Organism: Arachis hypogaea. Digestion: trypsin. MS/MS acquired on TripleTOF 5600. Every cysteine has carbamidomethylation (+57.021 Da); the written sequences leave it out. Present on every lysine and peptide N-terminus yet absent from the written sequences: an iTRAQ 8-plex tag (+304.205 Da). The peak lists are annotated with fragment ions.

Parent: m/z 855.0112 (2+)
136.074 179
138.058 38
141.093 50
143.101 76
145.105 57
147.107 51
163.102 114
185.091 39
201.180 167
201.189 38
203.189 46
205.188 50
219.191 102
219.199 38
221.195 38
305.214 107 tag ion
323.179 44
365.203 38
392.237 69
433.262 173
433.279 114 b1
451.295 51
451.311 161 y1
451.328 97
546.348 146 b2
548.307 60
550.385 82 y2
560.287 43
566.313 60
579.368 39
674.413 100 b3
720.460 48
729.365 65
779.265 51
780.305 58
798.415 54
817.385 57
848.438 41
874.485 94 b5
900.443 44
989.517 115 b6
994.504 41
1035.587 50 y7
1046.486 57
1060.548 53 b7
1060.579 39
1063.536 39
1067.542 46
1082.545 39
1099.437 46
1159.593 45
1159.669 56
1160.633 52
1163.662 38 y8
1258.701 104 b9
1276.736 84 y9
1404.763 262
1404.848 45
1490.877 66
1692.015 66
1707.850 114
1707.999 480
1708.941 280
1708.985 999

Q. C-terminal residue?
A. Lysine, i.e. K.

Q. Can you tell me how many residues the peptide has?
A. Length: 10 residues.

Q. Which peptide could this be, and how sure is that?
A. QLQAEDAVVK [near certain, 99%]

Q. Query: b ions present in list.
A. b1, b2, b3, b5, b6, b7 and b9.

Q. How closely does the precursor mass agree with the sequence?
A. Theory gives m/z 855.0063; the error is then +5.7 ppm.